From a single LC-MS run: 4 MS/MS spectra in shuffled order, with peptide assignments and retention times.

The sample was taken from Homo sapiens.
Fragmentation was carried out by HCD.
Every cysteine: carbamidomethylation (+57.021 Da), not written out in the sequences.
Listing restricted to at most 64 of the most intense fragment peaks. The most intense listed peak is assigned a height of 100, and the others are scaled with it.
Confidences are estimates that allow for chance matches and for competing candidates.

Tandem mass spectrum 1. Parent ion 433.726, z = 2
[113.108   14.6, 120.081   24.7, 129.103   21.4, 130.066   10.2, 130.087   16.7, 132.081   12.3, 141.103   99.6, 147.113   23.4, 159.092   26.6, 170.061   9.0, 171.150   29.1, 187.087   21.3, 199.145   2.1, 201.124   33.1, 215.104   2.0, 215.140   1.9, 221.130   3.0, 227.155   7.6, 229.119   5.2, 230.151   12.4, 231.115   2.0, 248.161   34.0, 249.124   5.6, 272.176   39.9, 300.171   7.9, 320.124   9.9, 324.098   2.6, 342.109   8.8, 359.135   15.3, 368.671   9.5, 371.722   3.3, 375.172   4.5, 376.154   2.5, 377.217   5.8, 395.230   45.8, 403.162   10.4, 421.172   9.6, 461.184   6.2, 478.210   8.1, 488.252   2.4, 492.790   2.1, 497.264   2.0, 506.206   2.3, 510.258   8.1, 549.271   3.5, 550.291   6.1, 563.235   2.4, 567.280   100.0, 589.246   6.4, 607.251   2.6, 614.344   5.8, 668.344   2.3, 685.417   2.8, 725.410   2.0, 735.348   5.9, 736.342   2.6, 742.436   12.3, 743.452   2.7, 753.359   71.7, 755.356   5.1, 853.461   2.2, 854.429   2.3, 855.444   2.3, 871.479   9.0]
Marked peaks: 567.280: y5, 753.359: y6, 395.230: y3, 272.176: a2, 248.161: y2, 159.092: imm W, 120.081: imm F, 147.113: y1, 129.103: y1-18, 130.087: y1-17, 359.135: int(WGD), 230.151: y2-18, 320.124: int(GDF), 421.172: int(GDFT), 368.671: y6-17^2+, 510.258: y4, 300.171: b2, 735.348: y6-18, 377.217: y3-18, 249.124: int(FT), 549.271: y5-18, 221.130: int(FT-28), 506.206: int(WGDF), 231.115: int(FT-18)
Candidates, best first: {"IWGDFTK": "confident, 99%"}
RT (min): 37.8

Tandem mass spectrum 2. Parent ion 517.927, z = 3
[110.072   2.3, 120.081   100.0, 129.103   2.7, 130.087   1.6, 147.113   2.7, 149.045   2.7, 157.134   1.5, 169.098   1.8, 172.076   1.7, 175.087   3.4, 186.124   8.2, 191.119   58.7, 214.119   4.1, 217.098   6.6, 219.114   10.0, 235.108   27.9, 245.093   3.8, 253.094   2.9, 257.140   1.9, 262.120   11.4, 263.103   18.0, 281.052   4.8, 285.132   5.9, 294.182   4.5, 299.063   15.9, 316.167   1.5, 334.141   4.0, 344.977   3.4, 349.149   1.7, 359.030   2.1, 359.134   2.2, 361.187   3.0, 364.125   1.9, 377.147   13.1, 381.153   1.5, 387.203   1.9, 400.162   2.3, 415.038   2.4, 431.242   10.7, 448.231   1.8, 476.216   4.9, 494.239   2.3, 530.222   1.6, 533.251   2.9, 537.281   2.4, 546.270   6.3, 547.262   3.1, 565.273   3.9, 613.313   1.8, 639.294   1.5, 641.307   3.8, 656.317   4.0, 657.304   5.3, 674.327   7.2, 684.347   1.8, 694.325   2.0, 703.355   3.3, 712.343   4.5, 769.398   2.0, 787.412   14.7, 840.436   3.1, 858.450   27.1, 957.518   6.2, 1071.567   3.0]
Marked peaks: 120.081: imm F, 191.119: a2, 235.108: int(FD-28), 858.450: y7, 263.103: int(FD), 787.412: y6, 377.147: int(DFN), 262.120: int(FN), 431.242: y3, 219.114: b2, 186.124: int(NV-28), 674.327: y5, 546.270: y4, 957.518: y8, 657.304: y5-17, 476.216: int(DFNV), 294.182: y2, 214.119: int(NV), 656.317: y5-18, 334.141: b3, 840.436: y7-18, 361.187: int(FNV), 1071.567: y9, 253.094: int(DH), 147.113: y1, 129.103: y1-18, 110.072: imm H, 400.162: int(DHF), 494.239: int(LQDH), 769.398: y6-18, 694.325: b6, 130.087: y1-17, 381.153: int(QDH)
Candidates, best first: {"AFDFNVALQDHFK": "confident, 99%"}
RT (min): 46.7

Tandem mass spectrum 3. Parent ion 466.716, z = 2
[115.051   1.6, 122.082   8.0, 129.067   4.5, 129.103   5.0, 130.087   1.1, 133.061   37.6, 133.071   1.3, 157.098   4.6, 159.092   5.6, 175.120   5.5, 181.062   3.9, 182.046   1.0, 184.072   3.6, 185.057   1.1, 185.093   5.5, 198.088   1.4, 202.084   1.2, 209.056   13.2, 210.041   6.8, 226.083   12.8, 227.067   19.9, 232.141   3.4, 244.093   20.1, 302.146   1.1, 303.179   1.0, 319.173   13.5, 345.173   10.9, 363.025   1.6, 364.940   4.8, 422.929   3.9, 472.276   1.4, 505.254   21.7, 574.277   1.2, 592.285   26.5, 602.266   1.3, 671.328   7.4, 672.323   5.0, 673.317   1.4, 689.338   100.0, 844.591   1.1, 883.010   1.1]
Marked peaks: 689.338: y6, 592.285: y5, 505.254: y4, 244.093: b2, 227.067: b2-17, 319.173: y3, 226.083: b2-18, 345.173: y6^2+, 671.328: y6-18, 159.092: imm W, 175.120: y1, 185.093: int(PS), 157.098: int(PS-28), 232.141: y2, 574.277: y5-18, 302.146: y3-17
Candidates, best first: {"DQPSWSGR": "confident, 99%"}
RT (min): 27.5

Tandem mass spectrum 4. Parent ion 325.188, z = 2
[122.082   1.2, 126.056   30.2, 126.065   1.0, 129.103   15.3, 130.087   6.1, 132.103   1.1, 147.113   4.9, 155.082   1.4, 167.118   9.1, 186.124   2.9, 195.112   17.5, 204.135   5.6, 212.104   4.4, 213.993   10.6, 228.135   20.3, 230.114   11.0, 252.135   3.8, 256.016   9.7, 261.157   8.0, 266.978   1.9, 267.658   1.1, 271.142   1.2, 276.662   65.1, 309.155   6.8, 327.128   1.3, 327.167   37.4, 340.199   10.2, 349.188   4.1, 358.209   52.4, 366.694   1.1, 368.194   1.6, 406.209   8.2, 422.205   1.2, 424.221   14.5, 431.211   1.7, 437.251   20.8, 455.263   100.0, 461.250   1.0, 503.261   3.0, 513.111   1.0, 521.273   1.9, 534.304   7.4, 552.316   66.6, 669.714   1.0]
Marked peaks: 455.263: y5, 552.316: y6, 276.662: y6^2+, 358.209: y4, 228.135: y5^2+, 195.112: b2, 129.103: y1-18, 340.199: y4-18, 167.118: a2, 406.209: int(PPPGG), 261.157: y3, 309.155: int(PPGG), 130.087: y1-17, 204.135: y2, 147.113: y1, 212.104: int(PGG), 349.188: int(PPPG), 252.135: int(PPG), 503.261: b6, 186.124: y2-18, 155.082: int(PG)
Candidates, best first: {"PPPPGGK": "confident, 99%"}
RT (min): 20.1